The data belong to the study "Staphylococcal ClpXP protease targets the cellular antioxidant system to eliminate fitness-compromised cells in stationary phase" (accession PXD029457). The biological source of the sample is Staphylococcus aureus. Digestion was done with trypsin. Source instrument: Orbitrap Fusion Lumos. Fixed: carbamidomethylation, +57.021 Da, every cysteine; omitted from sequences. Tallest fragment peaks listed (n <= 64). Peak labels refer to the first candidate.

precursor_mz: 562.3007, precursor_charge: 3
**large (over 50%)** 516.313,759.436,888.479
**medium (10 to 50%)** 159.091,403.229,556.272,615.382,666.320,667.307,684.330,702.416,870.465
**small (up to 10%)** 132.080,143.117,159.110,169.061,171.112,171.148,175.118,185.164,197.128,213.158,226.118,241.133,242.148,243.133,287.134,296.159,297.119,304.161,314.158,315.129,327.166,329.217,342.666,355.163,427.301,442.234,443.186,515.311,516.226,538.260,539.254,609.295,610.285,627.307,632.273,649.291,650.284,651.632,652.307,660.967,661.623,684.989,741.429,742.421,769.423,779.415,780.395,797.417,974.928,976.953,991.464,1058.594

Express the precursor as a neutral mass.
Computed: 1683.880 Da. Method: (m/z − 1.00728) × 3.

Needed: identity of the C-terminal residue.
Residue: arginine (R).

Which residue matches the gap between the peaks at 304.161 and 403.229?
The observed gap, 99.068, agrees with the residue mass of valine (V), 99.068.

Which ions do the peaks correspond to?
175.118 (y(1)), 304.161 (y(2)), 403.229 (y(3)), 516.313 (y(4)), 615.382 (y(5)), 702.416 (y(6)), 759.436 (y(7)), 888.479 (y(8)), 242.148 (b(2)), 556.272 (b(5)), 627.307 (b(6)), 684.330 (b(7)), 797.417 (b(8)), 287.134 (y(2)-NH3), 741.429 (y(7)-H2O), 870.465 (y(8)-H2O), 296.159 (b(3)-NH3), 538.260 (b(5)-H2O), 609.295 (b(6)-H2O), 610.285 (b(6)-NH3), 666.320 (b(7)-H2O), 667.307 (b(7)-NH3), 780.395 (b(8)-NH3), 769.423 (a(8)), 143.117 (internal GL-CO), 171.112 (internal GL), 185.164 (internal VI-CO), 213.158 (internal VI), 243.133 (internal LE), 297.119 (internal AEN-H2O), 315.129 (internal AEN)

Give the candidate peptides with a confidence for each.
QIAENAGLEGSVIVER (confidence 0.99)

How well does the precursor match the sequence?
With a calculated m/z of 562.3003, the error comes to +0.7 ppm.

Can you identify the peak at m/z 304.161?
m/z 304.161 is y(2): the last 2 residues (ER), charge 1+.

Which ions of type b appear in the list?
b2, b5, b6, b7 and b8.